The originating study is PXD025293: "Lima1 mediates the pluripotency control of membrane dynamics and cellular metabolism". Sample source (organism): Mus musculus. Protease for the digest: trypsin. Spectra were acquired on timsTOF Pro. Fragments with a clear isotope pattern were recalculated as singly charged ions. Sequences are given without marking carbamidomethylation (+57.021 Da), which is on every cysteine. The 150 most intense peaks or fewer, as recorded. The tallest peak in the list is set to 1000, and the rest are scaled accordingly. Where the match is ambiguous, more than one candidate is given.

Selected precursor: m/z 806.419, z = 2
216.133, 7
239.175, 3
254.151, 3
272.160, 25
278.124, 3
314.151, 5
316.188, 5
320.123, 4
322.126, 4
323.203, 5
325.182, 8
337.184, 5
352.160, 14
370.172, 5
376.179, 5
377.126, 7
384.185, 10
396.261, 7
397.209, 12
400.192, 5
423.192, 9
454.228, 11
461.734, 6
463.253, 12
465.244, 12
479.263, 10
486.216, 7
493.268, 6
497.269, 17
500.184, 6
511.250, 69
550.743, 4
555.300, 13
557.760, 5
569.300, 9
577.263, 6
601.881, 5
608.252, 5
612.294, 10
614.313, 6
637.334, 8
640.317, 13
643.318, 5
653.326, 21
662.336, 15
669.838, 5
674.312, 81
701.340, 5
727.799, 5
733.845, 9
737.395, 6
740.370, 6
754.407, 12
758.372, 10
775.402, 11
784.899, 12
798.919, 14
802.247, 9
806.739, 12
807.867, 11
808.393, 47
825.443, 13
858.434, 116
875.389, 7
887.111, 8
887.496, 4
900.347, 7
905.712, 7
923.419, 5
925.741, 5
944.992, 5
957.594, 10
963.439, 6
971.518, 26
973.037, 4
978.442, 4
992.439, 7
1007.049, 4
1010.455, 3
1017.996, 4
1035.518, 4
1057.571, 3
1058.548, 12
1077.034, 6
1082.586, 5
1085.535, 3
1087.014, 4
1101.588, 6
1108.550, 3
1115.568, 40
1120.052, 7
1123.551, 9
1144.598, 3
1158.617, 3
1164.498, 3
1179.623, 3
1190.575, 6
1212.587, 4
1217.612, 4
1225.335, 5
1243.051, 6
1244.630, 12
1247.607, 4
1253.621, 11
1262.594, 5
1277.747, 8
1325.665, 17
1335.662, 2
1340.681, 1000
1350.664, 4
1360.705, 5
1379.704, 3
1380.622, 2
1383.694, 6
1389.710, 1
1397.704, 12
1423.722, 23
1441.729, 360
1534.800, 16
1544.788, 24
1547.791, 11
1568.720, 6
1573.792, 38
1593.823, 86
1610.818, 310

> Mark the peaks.
y2-H2O	216.133
b3-H2O	254.151
b3	272.160
int. PQGS	370.172
int. TPQG	384.185
y3	397.209
y4	454.228
b5-H2O	479.263
b5	497.269
y5	511.250
y13-NH3²⁺	662.336
y6	674.312
b8	754.407
b9	825.443
y8	858.434
y9	971.518
y10	1058.548
b11	1101.588
y11	1115.568
b12	1158.617
y13	1340.681
y14-H2O	1423.722
y14	1441.729

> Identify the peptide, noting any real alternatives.
  AVTPQGSIAIYGGYSK | very high

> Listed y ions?
y3, y4, y5, y6, y8, y9, y10, y11, y13 and y14.

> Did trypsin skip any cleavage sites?
Missed sites: 0.

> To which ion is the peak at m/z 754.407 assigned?
Peak at m/z 754.407, assigned b8: the first 8 residues (AVTPQGSI), charge 1+.

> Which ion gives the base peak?
The ion y13 accounts for m/z 1340.681: the last 13 residues (PQGSIAIYGGYSK), charge 1+.